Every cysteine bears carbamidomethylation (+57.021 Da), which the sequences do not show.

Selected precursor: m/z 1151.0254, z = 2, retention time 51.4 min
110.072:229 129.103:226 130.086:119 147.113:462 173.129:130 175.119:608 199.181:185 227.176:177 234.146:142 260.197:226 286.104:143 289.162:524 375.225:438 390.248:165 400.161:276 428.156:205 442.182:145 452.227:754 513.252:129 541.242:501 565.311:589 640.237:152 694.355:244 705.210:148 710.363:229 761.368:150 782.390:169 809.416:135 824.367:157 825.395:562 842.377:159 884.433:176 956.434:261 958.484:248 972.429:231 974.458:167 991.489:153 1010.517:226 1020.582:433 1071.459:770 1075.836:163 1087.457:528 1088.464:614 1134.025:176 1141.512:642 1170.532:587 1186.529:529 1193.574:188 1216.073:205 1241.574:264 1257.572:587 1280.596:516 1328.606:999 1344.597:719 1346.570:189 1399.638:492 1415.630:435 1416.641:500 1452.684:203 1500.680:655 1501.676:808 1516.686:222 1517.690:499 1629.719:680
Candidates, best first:
1. LLSN(deam)GWETASAVDMMELYNR [0.98]
PTMs: deamidation on N4 | Intensity explained: 41%
Ions assigned: 1328.606 -> y11, 1501.676 -> y13 isotope, 1071.459 -> y8, 452.227 -> y3, 1629.719 -> y14, 1500.680 -> y13, 175.119 -> y1, 565.311 -> y4, 1170.532 -> y9, 825.395 -> y6, 289.162 -> y2, 1399.638 -> y12, 1241.574 -> y10, 956.434 -> y7, 694.355 -> y5, 199.181 -> a2, 227.176 -> b2

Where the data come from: The origin of the sample is Homo sapiens. Proteins were digested with trypsin. Fragmentation | HCD.